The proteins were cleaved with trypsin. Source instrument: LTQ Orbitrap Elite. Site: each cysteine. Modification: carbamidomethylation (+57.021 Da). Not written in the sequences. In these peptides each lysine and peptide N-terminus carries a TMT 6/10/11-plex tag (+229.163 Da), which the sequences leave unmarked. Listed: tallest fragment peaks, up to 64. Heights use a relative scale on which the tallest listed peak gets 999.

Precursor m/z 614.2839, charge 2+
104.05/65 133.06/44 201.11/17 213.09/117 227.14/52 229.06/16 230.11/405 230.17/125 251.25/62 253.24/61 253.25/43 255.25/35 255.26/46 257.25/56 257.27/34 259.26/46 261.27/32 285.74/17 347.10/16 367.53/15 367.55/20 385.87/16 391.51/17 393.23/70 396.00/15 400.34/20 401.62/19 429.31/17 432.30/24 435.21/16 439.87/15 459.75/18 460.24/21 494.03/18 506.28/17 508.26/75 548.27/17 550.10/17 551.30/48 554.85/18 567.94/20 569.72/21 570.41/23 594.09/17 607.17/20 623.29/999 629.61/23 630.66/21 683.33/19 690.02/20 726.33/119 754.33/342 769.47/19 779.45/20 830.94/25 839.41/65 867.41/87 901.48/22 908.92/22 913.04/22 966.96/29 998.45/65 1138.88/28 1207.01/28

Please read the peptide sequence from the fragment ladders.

The uncharged mass of the precursor at m/z 614.2839 (2+) is 1226.553 Da.

b ions, from the N-terminus, starting at a proton (1.007):
b1 393.23: +392.22 = Y with the terminal +229.16
b2 508.26: +115.03 = D
b3 623.29: +115.03 = D
b4 754.33: +131.04 = M
b5 867.41: +113.08 = L/I
b6 998.45: +131.04 = M
Delta mass, final b ion to full peptide (MH+ minus water): 211.10 = a gap that may be N + P (this step gives no order)

Together the steps give YDDMLM[gap 211.10], with each open stretch written as its mass. L stands for leucine or isoleucine, which have the same mass.

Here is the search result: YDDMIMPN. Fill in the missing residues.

211.10 = PN (calculated 211.096)
Peptide mass: 1226.551 Da (calculated).

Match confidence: high
Peak identities:
133.06 → y1
230.11 → y2
393.23 → b1
508.26 → b2
623.29 → b3
754.33 → b4
867.41 → b5
998.45 → b6
213.09 → y2-NH3
726.33 → a4
839.41 → a5
104.05 → imm(M)
230.17 → whole tag